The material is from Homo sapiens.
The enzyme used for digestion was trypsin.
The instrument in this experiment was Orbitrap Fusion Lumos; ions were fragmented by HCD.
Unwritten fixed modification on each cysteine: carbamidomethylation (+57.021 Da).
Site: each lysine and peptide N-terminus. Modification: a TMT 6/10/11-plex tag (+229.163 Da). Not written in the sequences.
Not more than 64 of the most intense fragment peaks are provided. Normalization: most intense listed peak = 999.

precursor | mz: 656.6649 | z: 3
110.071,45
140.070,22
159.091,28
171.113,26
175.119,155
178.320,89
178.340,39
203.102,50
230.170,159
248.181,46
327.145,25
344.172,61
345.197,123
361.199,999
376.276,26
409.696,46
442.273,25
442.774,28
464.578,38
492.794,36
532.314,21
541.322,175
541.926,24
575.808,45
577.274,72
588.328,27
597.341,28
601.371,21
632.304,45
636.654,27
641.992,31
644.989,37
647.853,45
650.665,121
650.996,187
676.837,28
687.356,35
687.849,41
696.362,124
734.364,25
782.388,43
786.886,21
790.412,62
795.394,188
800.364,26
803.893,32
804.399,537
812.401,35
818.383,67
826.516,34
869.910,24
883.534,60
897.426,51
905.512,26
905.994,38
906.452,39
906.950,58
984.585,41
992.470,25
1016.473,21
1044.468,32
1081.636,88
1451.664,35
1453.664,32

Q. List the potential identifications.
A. N[+0.9840]RDSDKTDTDWR (0.99)

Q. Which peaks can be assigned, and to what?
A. 159.09: W immonium, 175.12: y1, 230.17: cleaved tag, 344.17: y2-NH3, 345.20: b1, 361.20: y2, 409.70: b5++, 575.81: y7++, 577.27: y4, 588.33: b6++, 650.67: parent-H2O+++, 651.00: parent-NH3+++, 676.84: y9++, 687.36: b8-H2O++, 687.85: b8-NH3++, 696.36: b8++, 795.39: b10-H2O++, 803.89: y11-NH3++, 804.40: b10++, 812.40: y11++, 818.38: b5